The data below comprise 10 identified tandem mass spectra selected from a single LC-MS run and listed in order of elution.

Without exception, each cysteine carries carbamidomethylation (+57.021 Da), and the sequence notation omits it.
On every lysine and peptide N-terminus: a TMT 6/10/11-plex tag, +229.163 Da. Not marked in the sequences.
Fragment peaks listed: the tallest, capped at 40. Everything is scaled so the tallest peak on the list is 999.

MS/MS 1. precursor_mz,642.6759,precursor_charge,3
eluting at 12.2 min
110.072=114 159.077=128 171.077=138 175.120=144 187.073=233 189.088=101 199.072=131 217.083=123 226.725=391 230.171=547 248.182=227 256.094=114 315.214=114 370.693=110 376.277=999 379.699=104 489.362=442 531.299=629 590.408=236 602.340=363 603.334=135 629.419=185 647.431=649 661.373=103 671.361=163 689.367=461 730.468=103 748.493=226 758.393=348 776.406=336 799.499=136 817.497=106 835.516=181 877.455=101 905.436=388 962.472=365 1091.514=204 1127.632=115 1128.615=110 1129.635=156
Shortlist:
1. SVDASSEGESTGTLK (prob. 0.90)
Explained peaks:
y1	376.277
y4	647.431
b3	531.299
tag ion	230.171
b5	689.367
y2	489.362
b7	905.436
b8	962.472
b4	602.340
b6-H2O	758.393
b6	776.406
y3	590.408
int. DA	187.073
y5	748.493
b9	1091.514
y4-H2O	629.419
y6	835.516
b5-H2O	671.361
int. ST-H2O	171.077
b4 13C	603.334
int. SE-H2O	199.072
int. AS	159.077
int. SE	217.083
y4-H2O^2	315.214
y6-H2O	817.497
y5-H2O	730.468
a5	661.373
a7	877.455
int. ST	189.088

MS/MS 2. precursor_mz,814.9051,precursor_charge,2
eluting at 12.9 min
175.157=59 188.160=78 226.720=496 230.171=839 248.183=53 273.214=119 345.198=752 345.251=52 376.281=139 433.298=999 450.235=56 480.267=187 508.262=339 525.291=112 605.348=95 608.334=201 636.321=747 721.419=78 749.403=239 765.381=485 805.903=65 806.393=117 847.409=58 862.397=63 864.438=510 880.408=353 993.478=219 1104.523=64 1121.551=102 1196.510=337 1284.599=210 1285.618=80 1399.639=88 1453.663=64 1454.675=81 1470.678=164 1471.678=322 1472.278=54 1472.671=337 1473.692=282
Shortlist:
1. DYQIDCGDGK (prob. 0.90)
Explained peaks:
y2	433.298
tag ion	230.171
b1	345.198
b3	636.321
b5	864.438
y5	765.381
y6	880.408
b2	508.262
b8	1196.510
b4	749.403
y7	993.478
y9	1284.599
a3	608.334
a2	480.267
y1	376.281
prec-NH3^2	806.393
y8	1121.551
y4	605.348
y9 13C	1285.618
a4	721.419
prec-H2O^2	805.903
y8-NH3	1104.523
y6-H2O	862.397
b5-NH3	847.409

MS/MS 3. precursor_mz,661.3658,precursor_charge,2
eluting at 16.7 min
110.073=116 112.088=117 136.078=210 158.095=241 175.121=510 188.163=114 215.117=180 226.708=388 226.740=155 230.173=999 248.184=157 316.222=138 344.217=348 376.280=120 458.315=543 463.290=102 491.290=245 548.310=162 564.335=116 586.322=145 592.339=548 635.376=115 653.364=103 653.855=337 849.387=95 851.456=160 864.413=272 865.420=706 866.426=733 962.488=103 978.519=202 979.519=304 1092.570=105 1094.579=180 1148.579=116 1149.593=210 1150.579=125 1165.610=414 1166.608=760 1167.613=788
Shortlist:
1. NQGGYDLLGR (prob. 0.90)
Explained peaks:
tag ion	230.173
y4	458.315
y1	175.121
b1	344.217
b6	864.413
y1-NH3	158.095
Y immonium	136.078
y9	978.519
y2-NH3	215.117
b4	586.322
a1	316.222
R-NH3 immonium	112.088

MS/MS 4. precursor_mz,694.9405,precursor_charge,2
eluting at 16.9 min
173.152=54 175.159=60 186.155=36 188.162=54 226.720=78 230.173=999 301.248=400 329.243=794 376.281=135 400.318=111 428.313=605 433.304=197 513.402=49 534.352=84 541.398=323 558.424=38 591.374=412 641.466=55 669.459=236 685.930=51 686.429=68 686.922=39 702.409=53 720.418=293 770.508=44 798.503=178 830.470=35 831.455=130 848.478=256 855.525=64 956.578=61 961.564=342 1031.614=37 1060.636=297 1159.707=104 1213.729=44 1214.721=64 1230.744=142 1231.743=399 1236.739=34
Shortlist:
1. VVLQEGTGK (prob. 0.99)
Explained peaks:
tag ion	230.173
b1	329.243
b2	428.313
y4	591.374
a1	301.248
y7	961.564
b3	541.398
y8	1060.636
y5	720.418
y6	848.478
b4	669.459
y2	433.304
b5	798.503
y1	376.281
y6-NH3	831.455
a2	400.318
y3	534.352
prec-NH3^2	686.429
b6	855.525
b7	956.578
a4	641.466
y5-H2O	702.409
prec-H2O^2	685.930
a3	513.402
a5	770.508
prec-NH3^2 13C	686.922
y6-H2O	830.470

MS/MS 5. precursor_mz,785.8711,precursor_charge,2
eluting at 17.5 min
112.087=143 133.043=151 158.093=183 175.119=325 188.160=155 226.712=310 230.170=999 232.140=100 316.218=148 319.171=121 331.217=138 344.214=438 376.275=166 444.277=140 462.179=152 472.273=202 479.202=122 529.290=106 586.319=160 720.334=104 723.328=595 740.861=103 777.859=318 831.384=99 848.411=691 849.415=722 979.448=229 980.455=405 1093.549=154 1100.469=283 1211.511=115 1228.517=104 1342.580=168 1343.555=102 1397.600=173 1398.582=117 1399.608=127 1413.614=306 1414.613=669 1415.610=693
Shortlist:
1. NQGGFDMICSGR (prob. 0.90)
Explained peaks:
tag ion	230.170
b6 13C	849.415
b6	848.411
y6	723.328
b1	344.214
y1	175.119
b7	979.448
b2	472.273
y1-NH3	158.093
b4	586.319
y4-NH3	462.179
C(cam) immonium	133.043
a1	316.218
R-NH3 immonium	112.087
a2	444.277
y4	479.202
y3	319.171
b3	529.290
y2	232.140
b6-NH3	831.384

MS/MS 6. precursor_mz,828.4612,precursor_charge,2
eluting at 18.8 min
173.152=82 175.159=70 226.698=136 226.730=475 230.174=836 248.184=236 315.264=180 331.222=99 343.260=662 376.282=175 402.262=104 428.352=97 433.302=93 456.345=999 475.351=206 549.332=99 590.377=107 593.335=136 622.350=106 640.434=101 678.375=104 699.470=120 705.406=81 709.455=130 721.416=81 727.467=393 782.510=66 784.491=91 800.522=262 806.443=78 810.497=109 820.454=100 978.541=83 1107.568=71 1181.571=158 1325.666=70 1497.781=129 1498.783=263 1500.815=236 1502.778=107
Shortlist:
1. GSTFVTEDDVK (prob. 0.90)
Explained peaks:
tag ion	230.174
y2	475.351
y1	376.282
b9	1181.571
y3	590.377
b4	622.350
y4	705.406
b5	721.416
Apparently also in the isolation window: TAFEGNTLCGK (2+), giving b2 402.262, y2 433.302, b3 549.332, y3 593.335, b4 678.375, y7 978.541, y8 1107.568

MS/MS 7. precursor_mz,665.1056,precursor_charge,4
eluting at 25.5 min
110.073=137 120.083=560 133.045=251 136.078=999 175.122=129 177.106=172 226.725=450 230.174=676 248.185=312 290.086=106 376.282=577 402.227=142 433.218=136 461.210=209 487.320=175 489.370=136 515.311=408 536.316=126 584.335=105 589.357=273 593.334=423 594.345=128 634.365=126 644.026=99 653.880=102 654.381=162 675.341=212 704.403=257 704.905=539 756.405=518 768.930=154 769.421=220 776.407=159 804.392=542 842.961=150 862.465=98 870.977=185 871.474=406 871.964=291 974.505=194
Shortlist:
1. DGICEIGFETEGKEEEK (prob. 0.99)
Explained peaks:
tag ion	230.174
y1	376.282
F immonium	120.083
b5	804.392
b3	515.311
y6^2	589.357
y8^2	704.403
C(cam) immonium	133.045
y9^2 13C	769.421
b4	675.341
b7	974.505
y11^2	870.977
a3	487.320
y7^2 13C	654.381
a5	776.407
y9^2	768.930
b2	402.227
y3	634.365
y7^2	653.880
y11-NH3^2	862.465

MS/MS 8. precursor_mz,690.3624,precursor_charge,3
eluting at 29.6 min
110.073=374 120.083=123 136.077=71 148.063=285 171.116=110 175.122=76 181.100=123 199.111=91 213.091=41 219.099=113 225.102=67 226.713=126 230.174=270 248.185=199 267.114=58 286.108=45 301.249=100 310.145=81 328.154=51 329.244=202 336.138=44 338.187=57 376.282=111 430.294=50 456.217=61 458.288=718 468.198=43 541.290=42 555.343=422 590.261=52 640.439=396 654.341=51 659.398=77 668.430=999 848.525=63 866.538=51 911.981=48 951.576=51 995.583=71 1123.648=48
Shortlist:
1. VEPLPTEQLNEHSFAE (prob. 0.99)
Explained peaks:
b4	668.430
b2	458.288
b3	555.343
a4	640.439
H immonium	110.073
y1	148.063
tag ion	230.174
b1	329.244
F immonium	120.083
int. PT-H2O	181.100
y2	219.099
int. PT-CO	171.116
a1	301.249
int. PT	199.111
int. PTE-H2O	310.145
b7	995.583
int. HS	225.102
b6-H2O	848.525
int. PTEQ	456.217
int. EH	267.114
y5	590.261
int. PTE	328.154
b6	866.538
a2	430.294
b8	1123.648
int. NEHS	468.198

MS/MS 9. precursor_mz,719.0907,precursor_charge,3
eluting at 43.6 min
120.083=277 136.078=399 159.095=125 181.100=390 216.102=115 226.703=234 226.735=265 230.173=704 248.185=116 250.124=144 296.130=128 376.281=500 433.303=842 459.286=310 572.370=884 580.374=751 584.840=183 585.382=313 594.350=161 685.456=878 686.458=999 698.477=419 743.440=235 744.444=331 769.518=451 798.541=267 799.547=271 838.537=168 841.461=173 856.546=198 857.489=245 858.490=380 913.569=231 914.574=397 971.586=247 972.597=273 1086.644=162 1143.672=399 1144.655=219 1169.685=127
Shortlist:
1. TGALLLDGNTLNYFGK (prob. 0.99)
Explained peaks:
b4	572.370
b5	685.456
y2	433.303
y3	580.374
tag ion	230.173
y1	376.281
Y immonium	136.078
b3	459.286
F immonium	120.083
b6 13C	799.547
b6	798.541
y5	857.489
y4	743.440
b7	913.569
int. NT	216.102

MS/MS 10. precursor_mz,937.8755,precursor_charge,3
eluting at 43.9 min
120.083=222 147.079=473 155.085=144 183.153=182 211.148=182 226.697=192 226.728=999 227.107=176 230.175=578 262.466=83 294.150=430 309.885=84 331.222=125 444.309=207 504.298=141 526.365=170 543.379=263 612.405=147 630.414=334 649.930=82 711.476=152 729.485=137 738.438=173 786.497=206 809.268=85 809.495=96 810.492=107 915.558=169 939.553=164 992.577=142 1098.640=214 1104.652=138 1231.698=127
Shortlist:
1. TIVSVGETSAGPEPAKPDLPIFQ (prob. 0.99)
Explained peaks:
tag ion	230.175
y1	147.079
y2	294.150
b4	630.414
b3	543.379
F immonium	120.083
b2	444.309
b6	786.497
int. LP	211.148
int. LP-CO	183.153
int. PE	227.107
int. PAKPD	738.438
int. PAK	526.365
b7	915.558
b5-H2O	711.476
b4-H2O	612.405
int. GP	155.085
y4	504.298
b5	729.485
b11	1231.698
b1	331.222

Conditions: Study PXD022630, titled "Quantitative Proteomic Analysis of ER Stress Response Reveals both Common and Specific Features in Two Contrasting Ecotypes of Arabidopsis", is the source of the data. Organism: Arabidopsis thaliana. Whole 9-day-old seedlings treated 12 h with 5 µg/mL tunicamycin or untreated; urea lysis, TCA precipitation, trypsin digestion, TMT labelling, high-pH reverse-phase fractionation, nanoLC-MS/MS on Q Exactive Plus. Experimental condition: material: whole seedlings. Cleavage enzyme: trypsin. Which fragmentation method? HCD.